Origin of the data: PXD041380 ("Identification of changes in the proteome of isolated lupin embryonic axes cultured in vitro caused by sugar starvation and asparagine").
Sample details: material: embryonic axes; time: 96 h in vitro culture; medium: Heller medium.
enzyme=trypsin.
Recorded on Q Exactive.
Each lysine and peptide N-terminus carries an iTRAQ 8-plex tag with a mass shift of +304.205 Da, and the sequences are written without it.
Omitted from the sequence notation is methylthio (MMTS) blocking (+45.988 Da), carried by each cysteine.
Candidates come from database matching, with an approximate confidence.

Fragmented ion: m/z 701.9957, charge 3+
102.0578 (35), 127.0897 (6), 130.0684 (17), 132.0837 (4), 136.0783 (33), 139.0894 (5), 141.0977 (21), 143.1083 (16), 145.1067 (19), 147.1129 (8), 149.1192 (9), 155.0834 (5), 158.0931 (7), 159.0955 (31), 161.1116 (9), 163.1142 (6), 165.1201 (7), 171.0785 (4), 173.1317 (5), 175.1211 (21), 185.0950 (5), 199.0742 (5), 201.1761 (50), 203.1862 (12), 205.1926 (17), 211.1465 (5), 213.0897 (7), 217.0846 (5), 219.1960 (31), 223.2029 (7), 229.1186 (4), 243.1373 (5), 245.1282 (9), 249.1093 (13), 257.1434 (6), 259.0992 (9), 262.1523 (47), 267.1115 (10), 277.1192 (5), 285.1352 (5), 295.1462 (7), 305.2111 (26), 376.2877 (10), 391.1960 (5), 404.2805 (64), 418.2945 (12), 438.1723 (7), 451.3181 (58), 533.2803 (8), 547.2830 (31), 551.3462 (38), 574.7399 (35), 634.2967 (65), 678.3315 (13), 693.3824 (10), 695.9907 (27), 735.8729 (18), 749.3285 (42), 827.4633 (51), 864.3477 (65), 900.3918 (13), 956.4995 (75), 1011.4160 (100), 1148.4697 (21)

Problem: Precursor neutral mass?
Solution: A neutral mass of 2102.965 Da follows from (m/z − 1.00728) × 3.

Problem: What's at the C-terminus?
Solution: It is arginine (R).

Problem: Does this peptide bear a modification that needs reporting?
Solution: None.

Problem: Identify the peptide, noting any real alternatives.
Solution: VFFEEHFDDGWESR, probability 99%

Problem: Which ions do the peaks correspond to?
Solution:
mz,ion
175.1211,y1+
262.1523,y2+
391.1960,y3+
634.2967,y5+
749.3285,y6+
864.3477,y7+
1011.4160,y8+
1148.4697,y9+
574.7399,y9++
404.2805,b1+
551.3462,b2+
827.4633,b4+
956.4995,b5+
547.2830,b6++
678.3315,b8++
158.0931,y1-NH3+
245.1282,y2-NH3+
376.2877,a1+
695.9907,parent-H2O+++
277.1192,int. FE
285.1352,int. HF
295.1462,int. FF
305.2111,tag ion

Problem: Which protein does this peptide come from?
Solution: Calreticulin (Lalb_Chr06g0167481, A0A6A4QEK4, Lupinus albus), residues 26 to 39; number of other genes with the same peptide: 1.

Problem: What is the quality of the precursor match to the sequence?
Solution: The theoretical m/z is 701.9953, which gives an error of +0.6 ppm.

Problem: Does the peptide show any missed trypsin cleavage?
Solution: None were missed.

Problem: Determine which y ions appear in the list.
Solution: y1, y2, y3, y5, y6, y7, y8 and y9.